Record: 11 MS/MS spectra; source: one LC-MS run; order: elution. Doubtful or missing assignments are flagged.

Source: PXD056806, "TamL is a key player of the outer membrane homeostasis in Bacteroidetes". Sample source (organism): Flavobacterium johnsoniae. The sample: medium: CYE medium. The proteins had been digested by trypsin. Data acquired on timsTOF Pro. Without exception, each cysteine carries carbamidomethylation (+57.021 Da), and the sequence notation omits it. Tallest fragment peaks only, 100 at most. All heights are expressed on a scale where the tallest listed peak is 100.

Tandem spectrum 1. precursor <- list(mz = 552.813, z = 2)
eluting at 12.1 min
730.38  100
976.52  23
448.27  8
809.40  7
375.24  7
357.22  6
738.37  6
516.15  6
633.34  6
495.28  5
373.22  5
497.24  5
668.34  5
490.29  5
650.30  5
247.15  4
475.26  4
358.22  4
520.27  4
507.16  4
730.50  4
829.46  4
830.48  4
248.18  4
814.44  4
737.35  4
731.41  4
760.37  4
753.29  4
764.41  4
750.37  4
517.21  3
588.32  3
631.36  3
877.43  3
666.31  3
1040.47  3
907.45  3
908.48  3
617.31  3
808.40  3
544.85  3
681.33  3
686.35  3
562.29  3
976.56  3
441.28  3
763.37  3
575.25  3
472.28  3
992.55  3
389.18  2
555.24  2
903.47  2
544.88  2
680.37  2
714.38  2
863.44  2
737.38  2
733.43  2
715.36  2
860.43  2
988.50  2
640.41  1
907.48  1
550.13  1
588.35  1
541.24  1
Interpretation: KFVPASGAATR
Confidence: firm
Peak labels: y(5) = 475.26 | y(6) +S = 562.29 | y(7) +A = 633.34 | y(8) +P = 730.38 | y(10) +FV = 976.52 | b(3) +KFV = 375.24 | b(4) +P = 472.28 | b(9) = 829.46 | b(3)-H2O = 357.22 | a(2) = 248.18 | int. FV = 247.15

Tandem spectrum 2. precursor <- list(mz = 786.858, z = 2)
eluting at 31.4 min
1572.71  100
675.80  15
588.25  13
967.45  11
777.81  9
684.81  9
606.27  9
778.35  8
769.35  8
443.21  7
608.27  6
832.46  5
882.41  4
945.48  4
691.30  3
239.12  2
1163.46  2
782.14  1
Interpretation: FGHTYLYDGGTGER
Confidence: tentative
Peak labels: y(7) = 691.30 | y(9) +LY = 967.45 | y(12)++ +HTY = 684.81 | b(5) = 606.27 | b(7) +LY = 882.41 | b(5)-H2O = 588.25

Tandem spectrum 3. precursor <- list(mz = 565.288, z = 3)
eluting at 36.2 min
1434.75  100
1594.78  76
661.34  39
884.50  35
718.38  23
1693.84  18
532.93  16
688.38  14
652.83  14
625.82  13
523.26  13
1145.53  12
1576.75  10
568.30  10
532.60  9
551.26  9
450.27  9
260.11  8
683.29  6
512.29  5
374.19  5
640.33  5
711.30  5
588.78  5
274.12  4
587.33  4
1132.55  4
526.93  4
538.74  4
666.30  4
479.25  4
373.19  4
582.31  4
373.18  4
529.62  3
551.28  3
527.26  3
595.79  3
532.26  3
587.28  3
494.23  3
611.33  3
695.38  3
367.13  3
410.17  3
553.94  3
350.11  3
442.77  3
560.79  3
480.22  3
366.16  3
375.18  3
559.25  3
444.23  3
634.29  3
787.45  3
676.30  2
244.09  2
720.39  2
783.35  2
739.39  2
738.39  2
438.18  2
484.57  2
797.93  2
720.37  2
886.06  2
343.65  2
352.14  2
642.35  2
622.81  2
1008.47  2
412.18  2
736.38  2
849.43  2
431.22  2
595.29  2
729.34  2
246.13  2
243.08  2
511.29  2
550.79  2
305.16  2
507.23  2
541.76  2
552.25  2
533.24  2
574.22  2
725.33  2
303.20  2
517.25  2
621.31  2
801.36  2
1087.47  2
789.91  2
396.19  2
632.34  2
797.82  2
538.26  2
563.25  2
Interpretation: VCLADNHPVTHFGVK
Confidence: firm
Peak labels: y(3) +GVK = 303.20 | y(4) +F = 450.27 | y(5) +H = 587.33 | y(6) +T = 688.38 | y(7) +V = 787.45 | y(8) +P = 884.50 | y(9)++ +H = 511.29 | y(10)++ +N = 568.30 | y(11)++ +D = 625.82 | y(12)++ +A = 661.34 | y(13) +L = 1434.75 | y(14) +C = 1594.78 | y(14)+++ = 532.26 | b(2) +VC = 260.11 | b(3) +L = 373.19 | b(4) +A = 444.23 | b(5) +D = 559.25 | y(12)-NH3++ = 652.83 | y(14)-H2O = 1576.75 | prec = 1693.84 | int. ADNH = 438.18 | int. PVTHF = 582.31

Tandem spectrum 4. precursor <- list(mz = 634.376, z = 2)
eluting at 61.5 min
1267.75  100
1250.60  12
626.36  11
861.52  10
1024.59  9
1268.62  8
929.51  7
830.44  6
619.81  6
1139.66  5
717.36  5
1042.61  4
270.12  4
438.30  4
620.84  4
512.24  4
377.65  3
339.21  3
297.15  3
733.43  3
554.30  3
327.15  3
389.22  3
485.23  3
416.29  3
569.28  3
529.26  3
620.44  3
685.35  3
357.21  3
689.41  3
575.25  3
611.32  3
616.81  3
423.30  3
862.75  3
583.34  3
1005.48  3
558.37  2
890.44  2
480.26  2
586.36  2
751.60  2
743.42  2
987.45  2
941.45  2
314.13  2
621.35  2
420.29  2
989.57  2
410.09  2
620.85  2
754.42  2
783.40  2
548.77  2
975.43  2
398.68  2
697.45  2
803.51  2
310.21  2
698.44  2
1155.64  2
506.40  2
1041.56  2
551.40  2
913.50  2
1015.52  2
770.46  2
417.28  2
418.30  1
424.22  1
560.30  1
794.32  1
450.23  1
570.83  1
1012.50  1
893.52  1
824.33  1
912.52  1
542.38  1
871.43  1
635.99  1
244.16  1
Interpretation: KPLVIYFYPK
Confidence: firm
Peak labels: y(2) +PK = 244.16 | y(4) +FY = 554.30 | y(5) +Y = 717.36 | y(6) +I = 830.44 | y(7) +V = 929.51 | y(8) +L = 1042.61 | y(9) +P = 1139.66 | b(4) = 438.30 | b(5) +I = 551.40 | b(7) +YF = 861.52 | b(8) +Y = 1024.59 | y(3)-H2O = 389.22 | b(4)-H2O = 420.29 | prec = 1267.75

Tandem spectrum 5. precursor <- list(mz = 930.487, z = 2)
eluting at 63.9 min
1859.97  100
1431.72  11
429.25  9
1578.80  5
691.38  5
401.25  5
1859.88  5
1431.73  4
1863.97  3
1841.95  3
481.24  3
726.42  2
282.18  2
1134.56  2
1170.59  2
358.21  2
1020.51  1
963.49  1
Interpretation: APLFPTVNGSGQPINYGK
Confidence: good
Peak labels: y(4) = 481.24 | y(6) +PI = 691.38 | y(9) +SGQ = 963.49 | y(10) +G = 1020.51 | y(11) +N = 1134.56 | y(14) +PTV = 1431.72 | y(15) +F = 1578.80 | b(3) +APL = 282.18 | b(4) +F = 429.25 | b(7) +PTV = 726.42 | a(4) = 401.25 | prec = 1859.97 | int. PLF = 358.21

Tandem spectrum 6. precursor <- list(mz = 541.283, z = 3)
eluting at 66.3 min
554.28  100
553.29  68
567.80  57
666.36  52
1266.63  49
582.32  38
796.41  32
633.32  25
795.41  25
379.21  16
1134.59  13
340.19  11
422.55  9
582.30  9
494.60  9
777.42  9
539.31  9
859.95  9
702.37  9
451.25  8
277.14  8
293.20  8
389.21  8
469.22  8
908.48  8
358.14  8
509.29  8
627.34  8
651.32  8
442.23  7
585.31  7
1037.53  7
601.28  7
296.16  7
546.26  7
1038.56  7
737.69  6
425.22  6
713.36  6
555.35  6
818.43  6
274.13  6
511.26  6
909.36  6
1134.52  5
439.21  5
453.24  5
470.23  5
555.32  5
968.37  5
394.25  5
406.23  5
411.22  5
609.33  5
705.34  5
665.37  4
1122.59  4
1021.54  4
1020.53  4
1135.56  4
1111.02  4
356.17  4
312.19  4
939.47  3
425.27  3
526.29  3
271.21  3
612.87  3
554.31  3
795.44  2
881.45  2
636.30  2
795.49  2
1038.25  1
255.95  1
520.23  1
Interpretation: GISVMPEIEIPGHSR
Confidence: firm
Peak labels: y(5) = 553.29 | y(6) +I = 666.36 | y(7) +E = 795.41 | y(8) +I = 908.48 | y(9) +E = 1037.53 | y(10) +P = 1134.59 | y(10)++ = 567.80 | y(11)++ +M = 633.32 | b(6) = 585.31 | y(4)-NH3 = 439.21 | y(7)-H2O++ = 389.21 | y(9)-NH3 = 1020.53 | int. MPE = 358.14 | y(9)-NH3 13C = 1021.54

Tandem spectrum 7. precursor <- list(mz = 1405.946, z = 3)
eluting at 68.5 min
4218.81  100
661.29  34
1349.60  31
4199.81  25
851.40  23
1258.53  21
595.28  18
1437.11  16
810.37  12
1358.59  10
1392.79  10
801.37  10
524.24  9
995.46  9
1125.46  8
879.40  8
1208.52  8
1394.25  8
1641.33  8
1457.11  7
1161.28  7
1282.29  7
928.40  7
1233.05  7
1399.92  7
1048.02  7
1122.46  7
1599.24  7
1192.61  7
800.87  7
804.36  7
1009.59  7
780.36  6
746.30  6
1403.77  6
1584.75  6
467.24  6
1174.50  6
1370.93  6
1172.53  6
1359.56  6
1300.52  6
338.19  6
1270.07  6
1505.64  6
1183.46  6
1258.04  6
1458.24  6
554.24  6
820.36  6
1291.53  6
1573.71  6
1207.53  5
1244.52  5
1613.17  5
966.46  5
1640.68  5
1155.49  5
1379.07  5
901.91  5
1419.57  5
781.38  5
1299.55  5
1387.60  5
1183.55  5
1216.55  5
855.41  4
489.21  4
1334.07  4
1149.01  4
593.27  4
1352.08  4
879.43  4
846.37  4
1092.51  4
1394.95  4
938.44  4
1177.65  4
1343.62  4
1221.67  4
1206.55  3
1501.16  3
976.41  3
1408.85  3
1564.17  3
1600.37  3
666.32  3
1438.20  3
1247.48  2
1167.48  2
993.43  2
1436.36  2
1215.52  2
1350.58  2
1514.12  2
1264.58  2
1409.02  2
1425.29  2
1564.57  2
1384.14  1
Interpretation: LTGGCTAFANVNCANEATNCTWTTVGTGANYSANAAGEYR
Confidence: good
Peak labels: y(4) = 524.24 | y(5) +A = 595.28 | y(6) +A = 666.32 | y(7) +N = 780.36 | y(8) +A = 851.40 | y(9) +S = 938.44 | y(11) +NY = 1215.52 | y(13) +GA = 1343.62 | y(16)++ +VGT = 800.87 | y(18)++ +TT = 901.91 | y(23)++ = 1233.05 | y(28)++ = 1505.64 | b(5) = 489.21 | b(7) +TA = 661.29 | b(9) +FA = 879.40 | b(10) +N = 993.43 | b(11) +V = 1092.51 | b(12) +N = 1206.55 | b(10)-NH3 = 976.41 | prec-H2O+++ = 1399.92 | y(16)++ 13C = 801.37

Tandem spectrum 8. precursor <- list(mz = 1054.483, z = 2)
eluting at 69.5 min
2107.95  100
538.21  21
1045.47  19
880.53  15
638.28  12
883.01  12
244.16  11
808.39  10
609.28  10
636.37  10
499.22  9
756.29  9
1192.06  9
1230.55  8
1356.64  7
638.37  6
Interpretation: MGYWVDMDDPYVTYKPK
Confidence: good
Peak labels: y(2) +PK = 244.16 | y(5) +TYK = 636.37 | y(11) = 1356.64 | b(4) = 538.21 | prec-H2O++ = 1045.47 | prec = 2107.95

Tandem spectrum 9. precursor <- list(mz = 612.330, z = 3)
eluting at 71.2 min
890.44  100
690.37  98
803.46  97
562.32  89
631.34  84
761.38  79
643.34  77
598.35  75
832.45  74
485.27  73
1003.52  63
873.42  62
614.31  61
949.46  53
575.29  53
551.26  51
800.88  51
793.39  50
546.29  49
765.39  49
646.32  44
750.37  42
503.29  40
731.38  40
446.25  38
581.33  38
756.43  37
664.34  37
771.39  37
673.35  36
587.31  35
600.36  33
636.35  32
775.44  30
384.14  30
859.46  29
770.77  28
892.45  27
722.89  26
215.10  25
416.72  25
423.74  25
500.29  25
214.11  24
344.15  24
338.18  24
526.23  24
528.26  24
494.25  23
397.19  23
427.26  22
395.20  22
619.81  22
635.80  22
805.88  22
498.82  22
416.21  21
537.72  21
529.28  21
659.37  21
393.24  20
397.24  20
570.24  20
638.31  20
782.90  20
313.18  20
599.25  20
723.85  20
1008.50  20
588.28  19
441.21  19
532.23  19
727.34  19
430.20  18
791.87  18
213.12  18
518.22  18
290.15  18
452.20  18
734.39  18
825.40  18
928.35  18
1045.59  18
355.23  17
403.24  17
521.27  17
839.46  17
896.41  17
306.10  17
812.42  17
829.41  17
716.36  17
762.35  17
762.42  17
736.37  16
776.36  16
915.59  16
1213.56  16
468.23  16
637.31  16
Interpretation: VALSNIYALQMQGAEVK
Confidence: good
Peak labels: y(4) = 446.25 | y(5) +G = 503.29 | y(6) +Q = 631.34 | y(8) +QM = 890.44 | y(9) +L = 1003.52 | b(5) = 485.27 | b(6) +I = 598.35 | b(8) +YA = 832.45 | y(6)-NH3 = 614.31 | y(8)-NH3 = 873.42 | y(10)-NH3++ = 529.28 | y(16)-H2O++ = 859.46 | b(6)-NH3 = 581.33

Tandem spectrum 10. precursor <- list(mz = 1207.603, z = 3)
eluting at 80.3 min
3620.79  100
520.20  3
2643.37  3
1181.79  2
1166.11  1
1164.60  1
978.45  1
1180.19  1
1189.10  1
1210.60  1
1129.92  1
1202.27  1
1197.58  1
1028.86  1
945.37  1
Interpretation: SFESSPETLTTITPMQSVVAAIEEKDDVNGVGIR
Confidence: tentative
Peak labels: y(22)++ = 1164.60 | y(25) +TTI = 2643.37 | b(9) = 978.45 | b(5)-H2O = 520.20 | prec = 3620.79

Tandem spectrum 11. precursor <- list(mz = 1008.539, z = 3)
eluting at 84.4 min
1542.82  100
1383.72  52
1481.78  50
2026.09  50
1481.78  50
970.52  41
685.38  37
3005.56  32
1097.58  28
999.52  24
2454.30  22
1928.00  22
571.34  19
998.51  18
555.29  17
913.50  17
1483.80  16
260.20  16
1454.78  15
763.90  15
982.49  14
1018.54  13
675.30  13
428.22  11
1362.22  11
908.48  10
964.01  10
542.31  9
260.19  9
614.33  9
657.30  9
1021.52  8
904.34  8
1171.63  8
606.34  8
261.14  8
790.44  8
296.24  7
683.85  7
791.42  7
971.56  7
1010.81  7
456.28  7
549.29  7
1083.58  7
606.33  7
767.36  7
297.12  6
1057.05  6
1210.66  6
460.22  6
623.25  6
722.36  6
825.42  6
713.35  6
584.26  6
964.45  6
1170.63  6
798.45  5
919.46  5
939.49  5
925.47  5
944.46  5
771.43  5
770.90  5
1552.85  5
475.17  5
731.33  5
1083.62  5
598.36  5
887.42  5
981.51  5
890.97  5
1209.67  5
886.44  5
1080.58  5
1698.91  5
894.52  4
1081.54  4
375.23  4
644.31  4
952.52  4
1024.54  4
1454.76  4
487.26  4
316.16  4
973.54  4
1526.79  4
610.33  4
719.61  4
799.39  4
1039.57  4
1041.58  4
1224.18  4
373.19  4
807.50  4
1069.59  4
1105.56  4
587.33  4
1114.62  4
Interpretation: SLTGSNDPLIVLDGVPFAGSIGDINPVDIK
Confidence: firm
Peak labels: y(2) +IK = 260.20 | y(3) +D = 375.23 | y(5) +PV = 571.34 | y(6) +N = 685.38 | y(8) +DI = 913.50 | y(9) +G = 970.52 | y(10) +I = 1083.62 | y(10)++ = 542.31 | y(11) +S = 1170.63 | y(12)++ +G = 614.33 | y(15) +PFA = 1542.82 | y(17) +GV = 1698.91 | y(19)++ +LD = 964.01 | y(20) +V = 2026.09 | b(7) = 675.30 | b(10) +PLI = 998.51 | b(11) +V = 1097.58 | b(12) +L = 1210.66 | b(15) +DGV = 1481.78 | y(4)-H2O = 456.28 | y(9)-H2O = 952.52 | b(5)-H2O = 428.22 | a(11) = 1069.59 | int. PFA = 316.16 | int. PFAG = 373.19 | int. PFAGS = 460.22